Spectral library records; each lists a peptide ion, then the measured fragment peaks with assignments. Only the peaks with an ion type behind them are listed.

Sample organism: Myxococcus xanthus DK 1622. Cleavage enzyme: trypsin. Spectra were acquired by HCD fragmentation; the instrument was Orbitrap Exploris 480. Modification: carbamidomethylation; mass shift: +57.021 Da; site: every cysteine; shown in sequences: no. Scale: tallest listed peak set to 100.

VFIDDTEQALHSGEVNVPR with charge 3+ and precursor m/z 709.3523
940.4623; 100 = y17²⁺,
883.9202; 84 = y16²⁺,
994.5076; 28 = y9,
826.4064; 26 = y15²⁺,
857.4494; 24 = y8,
1013.9991; 19 = y18²⁺,
768.8932; 17 = y14²⁺,
770.4172; 13 = y7,
1107.5912; 13 = y10,
272.1725; 12 = y2,
875.4091; 10 = y16-NH3²⁺,
931.9510; 10 = y17-NH3²⁺,
1178.6306; 9 = y11,
718.3662; 8 = y13²⁺,
874.9160; 8 = y16-H2O²⁺,
931.4550; 8 = y17-H2O²⁺,
497.7582; 7 = y9²⁺,
653.8484; 7 = y12²⁺,
445.1938; 7 = internal IDDT
Reliability: almost certain, 99%